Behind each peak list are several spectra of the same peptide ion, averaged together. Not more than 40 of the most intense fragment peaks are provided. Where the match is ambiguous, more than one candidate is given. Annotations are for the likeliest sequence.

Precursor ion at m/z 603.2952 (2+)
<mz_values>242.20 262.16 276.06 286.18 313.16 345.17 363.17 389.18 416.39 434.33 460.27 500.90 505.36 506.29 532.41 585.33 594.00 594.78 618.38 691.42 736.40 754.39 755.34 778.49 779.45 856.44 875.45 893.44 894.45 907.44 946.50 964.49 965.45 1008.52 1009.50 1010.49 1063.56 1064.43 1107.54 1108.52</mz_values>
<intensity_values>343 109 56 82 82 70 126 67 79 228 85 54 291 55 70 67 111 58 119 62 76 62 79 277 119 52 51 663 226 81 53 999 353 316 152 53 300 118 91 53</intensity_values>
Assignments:
ion	m/z
b3	242.20
y2	262.16
b4	313.16
y3-H2O	345.17
y3	363.17
y4-H2O	416.39
y4	434.33
y5	505.36
y5 13C	506.29
y10²⁺	532.41
y6	618.38
b8-H2O	754.39
b8-NH3	755.34
y7	778.49
y7 13C	779.45
y8-H2O	875.45
y8	893.44
y8 13C	894.45
y9-H2O	946.50
y9	964.49
y9 13C	965.45
y10	1063.56
y10 13C	1064.43
Proposed peptide: AAVADC[Carbamidomethyl]LAATDK, 99%
Molecular formula: C49H84N14O19S | Calculated monoisotopic mass: 1204.5758 Da | Matched intensity: 76% | Cleavages seen: 9 of 11 | Taxon: Escherichia coli

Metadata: Species sampled: Escherichia coli. Acquired with HCD fragmentation. Low-resolution MS/MS; allow 0.5 m/z on fragment masses.